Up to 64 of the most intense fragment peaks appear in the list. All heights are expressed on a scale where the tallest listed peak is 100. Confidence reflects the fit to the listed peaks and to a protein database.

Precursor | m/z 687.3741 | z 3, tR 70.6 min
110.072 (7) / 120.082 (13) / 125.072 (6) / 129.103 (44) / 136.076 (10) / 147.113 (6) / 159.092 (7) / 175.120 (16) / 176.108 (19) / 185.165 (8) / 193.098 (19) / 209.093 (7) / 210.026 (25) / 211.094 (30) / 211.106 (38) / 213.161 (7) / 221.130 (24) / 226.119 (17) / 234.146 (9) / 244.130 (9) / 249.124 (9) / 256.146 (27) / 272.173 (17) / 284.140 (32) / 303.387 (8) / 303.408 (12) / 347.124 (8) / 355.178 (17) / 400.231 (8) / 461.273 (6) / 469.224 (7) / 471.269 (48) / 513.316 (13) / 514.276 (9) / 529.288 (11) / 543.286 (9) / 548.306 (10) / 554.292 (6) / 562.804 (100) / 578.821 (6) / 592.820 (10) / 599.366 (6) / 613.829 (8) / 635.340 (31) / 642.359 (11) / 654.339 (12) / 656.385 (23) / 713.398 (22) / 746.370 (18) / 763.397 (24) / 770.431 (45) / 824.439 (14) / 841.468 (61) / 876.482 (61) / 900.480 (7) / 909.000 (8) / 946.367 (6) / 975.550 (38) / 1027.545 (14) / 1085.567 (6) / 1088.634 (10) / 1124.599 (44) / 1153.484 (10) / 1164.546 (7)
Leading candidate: DKGTGKEQQIVIQSSGGLSK, probability 99%
Formula: C86H150N26O32; Calculated mass: 2059.0909 Da; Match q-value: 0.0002; Precursor neutral mass: 2059.100 Da; Order not shown by the fragments: D1-K2, G3-Q9, G16-L18
Assigned peaks: 876.48 is y9; 129.10 is y1-H2O; 975.55 is y10; 635.34 is y7; 763.40 is y8; 713.40 is b13²⁺; 746.37 is y8-NH3; 226.12 is b2-H2O; 1088.63 is y11; 592.82 is b11²⁺; 548.31 is y6; 543.29 is b10²⁺; 244.13 is b2; 234.15 is y2; 909.00 is y18²⁺; 900.48 is y18-NH3²⁺; 147.11 is y1; 1085.57 is b10; 461.27 is y5
Apparently also in the isolation window: FTPWANGKPAQR [z=2] - 175.12 is y1; 249.12 is b2; 471.27 is y4; 599.37 is y5; 656.39 is y6; 770.43 is y7; 841.47 is y8; 1027.55 is y9; 1124.60 is y10

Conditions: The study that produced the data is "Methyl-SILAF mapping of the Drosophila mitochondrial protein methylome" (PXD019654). The sample material stems from Drosophila melanogaster. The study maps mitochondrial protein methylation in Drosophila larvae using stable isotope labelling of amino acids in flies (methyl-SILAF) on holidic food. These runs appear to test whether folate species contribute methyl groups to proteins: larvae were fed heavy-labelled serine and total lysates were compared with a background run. Digest: trypsin. Ion dissociation was performed by HCD.